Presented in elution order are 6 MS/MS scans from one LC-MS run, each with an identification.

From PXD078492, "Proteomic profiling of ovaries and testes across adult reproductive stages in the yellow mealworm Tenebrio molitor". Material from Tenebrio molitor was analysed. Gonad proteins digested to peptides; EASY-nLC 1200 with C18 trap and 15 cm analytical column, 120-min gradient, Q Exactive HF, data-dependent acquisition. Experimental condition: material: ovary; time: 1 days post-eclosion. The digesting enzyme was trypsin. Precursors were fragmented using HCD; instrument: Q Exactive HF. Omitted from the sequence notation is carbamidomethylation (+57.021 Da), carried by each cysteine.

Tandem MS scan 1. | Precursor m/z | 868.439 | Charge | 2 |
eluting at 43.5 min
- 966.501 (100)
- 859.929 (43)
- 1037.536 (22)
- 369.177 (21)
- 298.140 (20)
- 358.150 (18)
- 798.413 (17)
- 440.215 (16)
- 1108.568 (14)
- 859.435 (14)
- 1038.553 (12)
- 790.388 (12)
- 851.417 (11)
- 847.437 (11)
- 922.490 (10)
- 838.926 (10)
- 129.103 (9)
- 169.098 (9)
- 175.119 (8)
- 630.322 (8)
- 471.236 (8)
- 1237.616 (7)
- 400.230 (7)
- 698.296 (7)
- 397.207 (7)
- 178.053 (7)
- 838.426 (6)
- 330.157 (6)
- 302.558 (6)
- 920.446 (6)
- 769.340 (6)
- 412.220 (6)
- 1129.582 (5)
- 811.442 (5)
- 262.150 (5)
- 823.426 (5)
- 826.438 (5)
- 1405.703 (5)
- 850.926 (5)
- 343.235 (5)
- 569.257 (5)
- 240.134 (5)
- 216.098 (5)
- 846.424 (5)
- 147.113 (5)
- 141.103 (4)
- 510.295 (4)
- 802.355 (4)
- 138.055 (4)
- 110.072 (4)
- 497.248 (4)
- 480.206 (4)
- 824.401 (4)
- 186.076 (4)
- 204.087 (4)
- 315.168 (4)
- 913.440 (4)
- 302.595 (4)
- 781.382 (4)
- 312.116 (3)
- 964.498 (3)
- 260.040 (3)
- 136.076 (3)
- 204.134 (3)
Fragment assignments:
y1+ +R 175.12
y7+ 823.43
y7++ 412.22
y13++ 790.39
b6+ 798.41
b7+ +D 913.44
b13++ 781.38
y8-H2O+ 920.45
precursor-H2O++ 859.44
precursor-NH3++ 859.93
immonium Y 136.08
Rank 1: RLENERDELTAAYR
Confidence: very likely, 90%
Calculated mass: 1734.8649 Da | Bond coverage: 4 of 13 | Residues the ladder does not order: L2-R6, E8-Y13

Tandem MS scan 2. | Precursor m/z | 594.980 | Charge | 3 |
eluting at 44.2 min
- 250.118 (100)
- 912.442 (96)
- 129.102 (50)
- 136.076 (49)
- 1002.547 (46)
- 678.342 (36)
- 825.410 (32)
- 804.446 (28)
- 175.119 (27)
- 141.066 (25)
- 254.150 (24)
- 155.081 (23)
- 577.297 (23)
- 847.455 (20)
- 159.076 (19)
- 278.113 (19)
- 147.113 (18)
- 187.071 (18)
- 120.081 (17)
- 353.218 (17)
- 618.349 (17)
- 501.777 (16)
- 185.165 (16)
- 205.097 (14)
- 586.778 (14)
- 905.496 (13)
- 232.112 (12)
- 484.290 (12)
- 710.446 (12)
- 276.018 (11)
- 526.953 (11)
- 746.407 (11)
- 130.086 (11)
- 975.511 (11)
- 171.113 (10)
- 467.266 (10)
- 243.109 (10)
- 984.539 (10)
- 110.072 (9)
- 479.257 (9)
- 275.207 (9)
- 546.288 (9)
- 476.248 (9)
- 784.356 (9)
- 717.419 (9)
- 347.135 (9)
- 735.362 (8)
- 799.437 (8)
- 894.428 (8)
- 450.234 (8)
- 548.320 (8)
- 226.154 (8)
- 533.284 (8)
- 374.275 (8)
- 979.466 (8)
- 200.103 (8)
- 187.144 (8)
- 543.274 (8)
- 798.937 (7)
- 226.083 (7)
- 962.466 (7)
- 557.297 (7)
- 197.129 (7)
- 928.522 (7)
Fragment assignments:
y1+ +K 147.11
y2+ +K 275.21
y3+ +V 374.28
y5+ +ED 618.35
y6+ +V 717.42
y7+ +S 804.45
y8+ +T 905.50
y9+ +P 1002.55
y9++ 501.78
y15++ 798.94
b2+ +AD 187.07
y1-H2O+ 129.10
y1-NH3+ 130.09
y9-H2O+ 984.54
y10-NH3++ 557.30
y16-H2O++ 847.46
b10-NH3+ 962.47
a2+ 159.08
int PGV 254.15
int PGVV 353.22
y15++ iso1 799.44
Rank 1: ADPGVVNQPTSVEDVKK
Confidence: near certain, 99%
Calculated mass: 1781.9159 Da | Bond coverage: 9 of 16 | Residues the ladder does not order: A1-D2, P3-Q8, E13-D14

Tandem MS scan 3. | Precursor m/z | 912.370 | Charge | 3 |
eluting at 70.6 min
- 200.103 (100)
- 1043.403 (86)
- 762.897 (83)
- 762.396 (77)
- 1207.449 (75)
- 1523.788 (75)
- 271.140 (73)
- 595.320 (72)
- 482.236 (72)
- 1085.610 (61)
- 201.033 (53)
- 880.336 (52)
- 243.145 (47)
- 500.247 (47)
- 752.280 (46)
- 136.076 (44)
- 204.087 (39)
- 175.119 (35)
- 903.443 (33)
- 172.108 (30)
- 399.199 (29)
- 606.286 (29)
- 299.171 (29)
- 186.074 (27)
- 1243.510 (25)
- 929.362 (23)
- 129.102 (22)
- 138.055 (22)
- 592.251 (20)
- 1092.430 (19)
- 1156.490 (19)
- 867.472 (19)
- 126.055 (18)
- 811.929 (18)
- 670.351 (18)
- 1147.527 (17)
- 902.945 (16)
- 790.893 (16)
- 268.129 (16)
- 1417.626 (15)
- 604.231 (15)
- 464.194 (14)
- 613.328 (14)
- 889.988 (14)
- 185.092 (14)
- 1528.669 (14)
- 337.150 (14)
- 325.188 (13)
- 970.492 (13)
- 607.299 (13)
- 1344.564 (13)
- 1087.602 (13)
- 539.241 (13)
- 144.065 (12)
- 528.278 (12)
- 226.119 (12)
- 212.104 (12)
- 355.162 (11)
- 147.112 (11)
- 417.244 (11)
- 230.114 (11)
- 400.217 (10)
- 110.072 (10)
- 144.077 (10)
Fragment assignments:
y1+ +R 175.12
y3+ +CE 464.19
y4+ +Q 592.25
y5+ +C 752.28
y6+ +Q 880.34
y7+ +Y 1043.40
y8+ +L 1156.49
y9+ +S 1243.51
y10+ +T 1344.56
y12+ +PS 1528.67
b5+ 539.24
b8+ +TCE 929.36
b9+ +Y 1092.43
b10+ +D 1207.45
b10++ 604.23
immonium H 110.07
immonium Y 136.08
Rank 1: CGLHATCEYDPSTSLYQCQCER
Confidence: near certain, 99%
Calculated mass: 2734.0880 Da | Bond coverage: 13 of 21 | Residues the ladder does not order: C1-A5, T6-E8, P11-S12, C20-E21

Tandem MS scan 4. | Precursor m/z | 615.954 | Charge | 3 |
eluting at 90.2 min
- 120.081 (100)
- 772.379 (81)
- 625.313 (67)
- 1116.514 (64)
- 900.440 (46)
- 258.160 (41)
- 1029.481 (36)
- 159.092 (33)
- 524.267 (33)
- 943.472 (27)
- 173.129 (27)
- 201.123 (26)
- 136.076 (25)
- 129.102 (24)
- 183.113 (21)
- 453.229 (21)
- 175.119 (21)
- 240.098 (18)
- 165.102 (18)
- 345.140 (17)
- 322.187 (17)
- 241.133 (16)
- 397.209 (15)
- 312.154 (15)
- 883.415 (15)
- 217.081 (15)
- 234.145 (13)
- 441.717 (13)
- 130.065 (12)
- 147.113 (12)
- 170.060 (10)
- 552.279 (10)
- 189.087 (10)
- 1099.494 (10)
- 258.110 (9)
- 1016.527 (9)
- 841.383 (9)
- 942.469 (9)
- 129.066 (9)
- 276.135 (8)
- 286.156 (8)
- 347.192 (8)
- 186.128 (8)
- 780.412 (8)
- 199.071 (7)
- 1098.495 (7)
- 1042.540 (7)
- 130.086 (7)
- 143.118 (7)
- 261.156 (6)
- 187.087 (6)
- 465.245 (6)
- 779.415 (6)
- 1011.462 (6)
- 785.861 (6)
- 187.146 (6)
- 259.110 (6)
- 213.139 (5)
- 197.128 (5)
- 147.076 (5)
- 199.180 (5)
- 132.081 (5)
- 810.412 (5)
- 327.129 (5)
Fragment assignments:
y1+ +K 147.11
y2+ +S 234.15
y3+ +Y 397.21
y6+ +NWI 810.41
y12++ 785.86
b2+ +FQ 276.14
y1-H2O+ 129.10
y1-NH3+ 130.09
b2-NH3+ 259.11
immonium F 120.08
immonium Y 136.08
immonium W 159.09
Rank 1: FQDDSWEKNWIYSK
Confidence: very likely, 90%
Calculated mass: 1844.8370 Da | Bond coverage: 5 of 13 | Residues the ladder does not order: F1-Q2, D3-K8, N9-I11

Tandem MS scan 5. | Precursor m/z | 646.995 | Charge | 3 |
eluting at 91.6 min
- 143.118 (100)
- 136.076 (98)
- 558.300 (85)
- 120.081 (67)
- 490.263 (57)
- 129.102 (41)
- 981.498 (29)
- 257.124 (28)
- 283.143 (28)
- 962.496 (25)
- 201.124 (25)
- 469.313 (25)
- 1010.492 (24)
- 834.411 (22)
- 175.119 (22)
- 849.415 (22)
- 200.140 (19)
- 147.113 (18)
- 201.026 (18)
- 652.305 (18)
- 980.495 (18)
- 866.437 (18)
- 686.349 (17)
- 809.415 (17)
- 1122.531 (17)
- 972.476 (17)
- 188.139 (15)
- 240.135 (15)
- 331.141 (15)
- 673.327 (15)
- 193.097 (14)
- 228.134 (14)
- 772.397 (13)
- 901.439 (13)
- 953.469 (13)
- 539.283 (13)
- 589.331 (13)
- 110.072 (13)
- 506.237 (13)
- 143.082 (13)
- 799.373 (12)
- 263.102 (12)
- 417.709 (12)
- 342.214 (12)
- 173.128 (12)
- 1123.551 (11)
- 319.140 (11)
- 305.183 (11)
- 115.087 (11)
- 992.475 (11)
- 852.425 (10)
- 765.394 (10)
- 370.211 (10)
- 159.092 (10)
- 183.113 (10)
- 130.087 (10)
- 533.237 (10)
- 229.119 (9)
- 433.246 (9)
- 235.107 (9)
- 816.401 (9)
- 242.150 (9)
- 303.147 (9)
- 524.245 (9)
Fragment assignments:
y1+ +K 147.11
y3+ +SA 305.18
y5+ +GA 433.25
y6+ +G 490.26
y7+ +V 589.33
y9+ +YG 809.42
y10+ +G 866.44
y11+ +S 953.47
y12+ +G 1010.49
b2+ +AA 143.08
b3+ +N 257.12
b4+ +L 370.21
b8+ 816.40
y1-H2O+ 129.10
y1-NH3+ 130.09
y2-H2O+ 200.14
y2-NH3+ 201.12
y10-NH3+ 849.42
y12-H2O+ 992.48
b8-NH3+ 799.37
a2+ 115.09
a4+ 342.21
int GFN 319.14
immonium F 120.08
immonium Y 136.08
Rank 1: AANLQGFNLGSGYGVGGASAK
Confidence: near certain, 99%
Calculated mass: 1937.9595 Da | Bond coverage: 13 of 20 | Residues the ladder does not order: Q5-N8, Y13-G14, G17-A18, S19-A20

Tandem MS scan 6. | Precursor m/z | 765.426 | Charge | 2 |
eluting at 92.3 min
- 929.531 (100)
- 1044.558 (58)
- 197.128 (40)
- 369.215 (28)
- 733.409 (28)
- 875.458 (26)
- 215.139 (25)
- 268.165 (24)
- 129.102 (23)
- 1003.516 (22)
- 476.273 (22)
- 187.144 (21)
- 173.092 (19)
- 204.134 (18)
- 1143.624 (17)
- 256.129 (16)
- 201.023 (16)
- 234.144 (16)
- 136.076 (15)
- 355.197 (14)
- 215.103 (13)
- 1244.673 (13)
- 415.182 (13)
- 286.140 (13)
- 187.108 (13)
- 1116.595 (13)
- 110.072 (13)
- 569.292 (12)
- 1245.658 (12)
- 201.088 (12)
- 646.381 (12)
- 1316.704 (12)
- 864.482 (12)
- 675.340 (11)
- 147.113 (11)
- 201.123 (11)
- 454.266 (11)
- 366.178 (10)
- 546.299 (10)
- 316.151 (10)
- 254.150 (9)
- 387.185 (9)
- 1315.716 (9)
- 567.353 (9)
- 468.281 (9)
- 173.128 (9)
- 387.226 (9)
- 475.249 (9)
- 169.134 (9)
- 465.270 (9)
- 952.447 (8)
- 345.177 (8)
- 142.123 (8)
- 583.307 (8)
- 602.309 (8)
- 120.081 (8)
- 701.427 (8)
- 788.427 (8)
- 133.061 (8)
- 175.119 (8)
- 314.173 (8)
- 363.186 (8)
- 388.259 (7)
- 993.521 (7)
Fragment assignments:
y1+ +K 147.11
y2+ +S 234.14
y3+ +E 363.19
y4+ +I 476.27
y6+ +GI 646.38
y7+ +S 733.41
y9+ +PV 929.53
y9++ 465.27
y10+ +D 1044.56
y11+ +V 1143.62
y12+ +T 1244.67
y13+ +A 1315.72
b2+ +LT 215.14
b4+ +AT 387.23
y1-H2O+ 129.10
y3-H2O+ 345.18
b2-H2O+ 197.13
b3-H2O+ 268.17
b4-H2O+ 369.22
b5-H2O+ 468.28
b6-H2O+ 583.31
a2+ 187.14
int TA 173.09
int TV-CO 173.13
int VS 187.11
int TV 201.12
int VD 215.10
int TVD 316.15
int ATVD 387.19
int PVSGI 454.27
int PVSGII 567.35
Rank 1: LTATVDPVSGIIESK
Confidence: near certain, 99%
Calculated mass: 1528.8348 Da | Bond coverage: 11 of 14 | Residues the ladder does not order: L1-T2, P7-V8, G10-I11
Probable co-eluting peptide: EVHHVGKDELGVEYALEAIGK (3+, m/z 765.07): y2+ 204.13, b3+ 366.18, b5+ 602.31, y8+ 864.48, y9+ 993.52